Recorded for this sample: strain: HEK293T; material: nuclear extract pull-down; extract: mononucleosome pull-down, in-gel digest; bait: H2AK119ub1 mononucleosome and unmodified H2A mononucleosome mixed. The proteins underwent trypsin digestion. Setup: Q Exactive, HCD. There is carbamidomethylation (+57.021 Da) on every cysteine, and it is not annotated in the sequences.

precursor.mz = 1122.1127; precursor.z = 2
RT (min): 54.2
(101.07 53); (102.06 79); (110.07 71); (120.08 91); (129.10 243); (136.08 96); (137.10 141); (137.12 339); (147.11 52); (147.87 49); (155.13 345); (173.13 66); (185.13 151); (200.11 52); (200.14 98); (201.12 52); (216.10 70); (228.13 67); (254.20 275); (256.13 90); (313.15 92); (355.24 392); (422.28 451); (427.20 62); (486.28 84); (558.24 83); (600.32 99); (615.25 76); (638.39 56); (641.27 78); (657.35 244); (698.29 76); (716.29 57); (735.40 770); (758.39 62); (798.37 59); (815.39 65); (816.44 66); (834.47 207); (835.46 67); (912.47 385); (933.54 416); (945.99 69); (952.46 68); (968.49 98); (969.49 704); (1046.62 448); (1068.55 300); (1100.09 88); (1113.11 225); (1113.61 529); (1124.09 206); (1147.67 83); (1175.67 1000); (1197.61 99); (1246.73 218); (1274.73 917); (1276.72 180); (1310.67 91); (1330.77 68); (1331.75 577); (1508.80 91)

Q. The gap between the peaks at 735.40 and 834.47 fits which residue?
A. A difference of 99.07 is observed; it matches valine (V), residue mass 99.07.

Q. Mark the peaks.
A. y1 +K[Label:13C(6)15N(2)] at 155.13, y2 +V at 254.20, y3 +T at 355.24, y4 +M at 486.28, y5 +N at 600.32, y6 +G at 657.35, y7 +T at 758.39, y9 +PG at 912.47, y10 +G at 969.49, y11 +V at 1068.55, y12 +E at 1197.61, y13 +L at 1310.67, y15 +VV at 1508.80, b4 at 422.28, b7 +PTD at 735.40, b8 +V at 834.47, b9 +V at 933.54, b10 +L at 1046.62, b11 +E at 1175.67, b12 +V at 1274.73, b13 +G at 1331.75, y1-H2O at 137.12, y10-NH3 at 952.46, a11 at 1147.67, a12 at 1246.73, prec-H2O++ at 1113.11, prec-NH3++ at 1113.61, int(TV-CO) at 173.13, int(AL) at 185.13, int(TV) at 201.12, int(GTG) at 216.10, int(PGT) at 256.13, int(GPGT) at 313.15, int(PGTGN) at 427.20, Imm-E at 102.06

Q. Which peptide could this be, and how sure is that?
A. AALR[Label:13C(6)15N(4)]PTDVVLEVGPGTGNMTVK[Label:13C(6)15N(2)] [very high]